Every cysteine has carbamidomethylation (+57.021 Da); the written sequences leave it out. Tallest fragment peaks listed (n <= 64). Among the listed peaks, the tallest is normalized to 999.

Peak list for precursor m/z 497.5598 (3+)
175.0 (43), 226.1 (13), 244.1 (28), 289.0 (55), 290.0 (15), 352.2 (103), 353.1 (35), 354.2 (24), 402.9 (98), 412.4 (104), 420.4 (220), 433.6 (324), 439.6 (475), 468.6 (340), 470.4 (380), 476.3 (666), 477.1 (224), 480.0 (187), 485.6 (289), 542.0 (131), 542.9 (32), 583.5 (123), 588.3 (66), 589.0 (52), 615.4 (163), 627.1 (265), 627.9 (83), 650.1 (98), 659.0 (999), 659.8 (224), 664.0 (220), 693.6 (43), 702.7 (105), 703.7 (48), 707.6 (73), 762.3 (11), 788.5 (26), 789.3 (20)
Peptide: SSSM[Oxidation]ELHREENR - 0.99
Modifications: oxidation on M4 | Calculated mass: 1489.6580 Da | Precursor mass error: -0.3 ppm | Explained intensity: 38% | Bond coverage: 5 of 11 | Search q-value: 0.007 | Observed mass: 1489.658 Da
Matched peaks: y(10)²⁺ or b(11)²⁺ 659.0; y(10)³⁺ or b(11)³⁺ 439.6; y(11)³⁺ 468.6; y(9)²⁺ 615.4; y(8)²⁺ 542.0; y(11)²⁺ 702.7; y(5)²⁺ 352.2; y(2) 289.0; b(3)-H2O 244.1; b(7) 788.5

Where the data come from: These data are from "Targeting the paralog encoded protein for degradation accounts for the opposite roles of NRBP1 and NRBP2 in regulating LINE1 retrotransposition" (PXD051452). The sample derives from Homo sapiens. Sample details: strain: MCF-7; material: cells; extract: immunoprecipitate, in-gel trypsin digest. The protein sample was treated with trypsin for digestion. Fragments were measured at unit resolution, so match them within 0.5 m/z.